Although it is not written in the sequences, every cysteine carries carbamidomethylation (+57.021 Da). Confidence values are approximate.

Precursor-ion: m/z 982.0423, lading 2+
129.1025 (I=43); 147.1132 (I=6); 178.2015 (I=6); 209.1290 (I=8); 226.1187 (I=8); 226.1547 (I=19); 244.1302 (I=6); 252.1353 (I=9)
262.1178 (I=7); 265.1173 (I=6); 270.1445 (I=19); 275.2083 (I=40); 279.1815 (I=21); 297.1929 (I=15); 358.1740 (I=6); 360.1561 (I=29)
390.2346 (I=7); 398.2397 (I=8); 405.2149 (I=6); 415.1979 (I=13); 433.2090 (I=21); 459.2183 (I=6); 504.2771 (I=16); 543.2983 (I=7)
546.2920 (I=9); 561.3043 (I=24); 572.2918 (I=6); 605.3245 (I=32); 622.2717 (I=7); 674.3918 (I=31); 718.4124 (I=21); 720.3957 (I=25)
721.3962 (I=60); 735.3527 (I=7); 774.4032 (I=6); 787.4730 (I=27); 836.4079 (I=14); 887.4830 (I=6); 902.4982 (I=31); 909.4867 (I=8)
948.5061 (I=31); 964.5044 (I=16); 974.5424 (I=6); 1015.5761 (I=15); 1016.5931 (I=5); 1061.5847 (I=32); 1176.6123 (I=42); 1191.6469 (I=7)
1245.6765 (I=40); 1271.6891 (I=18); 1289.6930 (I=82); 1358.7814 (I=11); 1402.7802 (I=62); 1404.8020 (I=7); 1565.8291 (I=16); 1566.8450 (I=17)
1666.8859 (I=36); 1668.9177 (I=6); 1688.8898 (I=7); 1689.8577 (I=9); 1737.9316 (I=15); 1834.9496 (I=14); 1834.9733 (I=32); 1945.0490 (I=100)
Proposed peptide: KPATYLLDITELTNDKK - secure
Formula: C88H147N21O29; Calculated mass: 1962.0674 Da; Precursor mass error: +1.4 ppm; Protein: Sortilin-related receptor (LOC113495973, A0A7E5VR08); Measured neutral mass: 1962.070 Da
Interpreted peaks:
- 1289.6930: y11
- 1402.7802: y12
- 721.3962: b13-H2O^2+
- 129.1025: y1-H2O
- 1176.6123: y10
- 275.2083: y2
- 1245.6765: b11
- 1666.8859: y14
- 605.3245: y5
- 1061.5847: y9
- 1834.9733: y16
- 902.4982: b8
- 948.5061: y8
- 674.3918: b6
- 787.4730: b7
- 561.3043: b5
- 279.1815: b3-H2O
- 718.4124: y6
- 433.2090: PATY internal
- 270.1445: PAT internal
- 226.1547: b2
- 1271.6891: y11-H2O
- 1566.8450: y13 M+1
- 1565.8291: y13
- 504.2771: y4
- 1737.9316: y15
- 1015.5761: b9
- 297.1929: b3
- 252.1353: PAT-H2O internal
- 546.2920: PATYL internal
- 209.1290: b2-NH3
- 909.4867: y16-NH3^2+
- 398.2397: b4
- 390.2346: y3
- 1688.8898: b15
- 543.2983: b5-H2O
- 459.2183: TNDK internal
- 358.1740: NDK internal
- 147.1132: y1
- 244.1302: DK internal
- 265.1173: TY internal

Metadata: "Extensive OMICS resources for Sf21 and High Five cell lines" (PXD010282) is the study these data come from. Species listed for the study: Spodoptera frugiperda and Trichoplusia ni. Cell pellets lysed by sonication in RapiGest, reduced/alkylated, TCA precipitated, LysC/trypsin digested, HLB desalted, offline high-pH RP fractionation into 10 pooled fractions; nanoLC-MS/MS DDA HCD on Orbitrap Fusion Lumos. The sample: strain: High Five; material: cells; extract: tryptic peptides, high pH reversed-phase prefractionated; method: MaxQuant Andromeda peak list, HCD FTMS. Protein cleavage by trypsin. Note that fragments of known charge are reported as if singly charged.